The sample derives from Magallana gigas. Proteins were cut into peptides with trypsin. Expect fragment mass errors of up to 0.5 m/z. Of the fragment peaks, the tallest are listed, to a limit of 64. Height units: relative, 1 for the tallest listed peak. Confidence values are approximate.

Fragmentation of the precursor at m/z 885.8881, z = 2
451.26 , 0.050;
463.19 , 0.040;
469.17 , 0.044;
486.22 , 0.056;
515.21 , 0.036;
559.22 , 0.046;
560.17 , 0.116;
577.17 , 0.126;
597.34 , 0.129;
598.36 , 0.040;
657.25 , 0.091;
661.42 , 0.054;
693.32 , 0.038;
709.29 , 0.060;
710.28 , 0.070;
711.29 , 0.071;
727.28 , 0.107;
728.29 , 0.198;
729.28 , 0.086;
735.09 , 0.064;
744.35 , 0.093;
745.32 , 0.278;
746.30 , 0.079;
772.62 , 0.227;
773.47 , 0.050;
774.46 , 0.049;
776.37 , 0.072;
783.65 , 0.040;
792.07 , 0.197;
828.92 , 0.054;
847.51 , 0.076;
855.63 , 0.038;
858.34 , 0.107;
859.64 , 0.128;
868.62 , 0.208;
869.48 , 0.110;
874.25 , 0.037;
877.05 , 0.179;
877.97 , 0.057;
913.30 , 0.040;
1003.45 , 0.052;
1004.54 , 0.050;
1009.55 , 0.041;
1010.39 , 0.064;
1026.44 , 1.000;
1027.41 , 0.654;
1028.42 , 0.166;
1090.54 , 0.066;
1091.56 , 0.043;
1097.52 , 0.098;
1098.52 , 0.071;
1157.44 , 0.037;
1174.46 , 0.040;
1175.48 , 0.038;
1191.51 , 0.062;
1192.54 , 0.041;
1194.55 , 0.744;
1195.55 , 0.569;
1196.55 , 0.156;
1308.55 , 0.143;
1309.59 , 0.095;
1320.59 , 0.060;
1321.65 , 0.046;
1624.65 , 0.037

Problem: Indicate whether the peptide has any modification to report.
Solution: Yes, the peptide is modified: carbamidomethylation on C4.

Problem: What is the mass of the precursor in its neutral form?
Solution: First m/z − 1.00728, then × 2: 1769.762 Da.

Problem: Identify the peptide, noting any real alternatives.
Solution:
1) TSNC(cam)NPAPANFSDFTK | 99%

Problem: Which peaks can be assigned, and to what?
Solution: 597.34 = y5; 744.35 = y6; 858.34 = y7; 1026.44 = y9; 1097.52 = y10; 1194.55 = y11; 1308.55 = y12; 792.07 = y14++; 463.19 = b4; 577.17 = b5; 745.32 = b7; 913.30 = b9; 1174.46 = b11; 1624.65 = b15; 559.22 = b5-H2O; 560.17 = b5-NH3; 657.25 = b6-NH3; 728.29 = b7-NH3; 1010.39 = b10-NH3; 1157.44 = b11-NH3; 727.28 = b7-H2O or y6-NH3; 877.05 = precursor-H2O++; 598.36 = y5 isotope; 729.28 = b7-NH3 isotope; 746.30 = b7 isotope; 1098.52 = y10 isotope; 1195.55 = y11 isotope; 1309.59 = y12 isotope

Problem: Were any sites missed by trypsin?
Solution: There are none.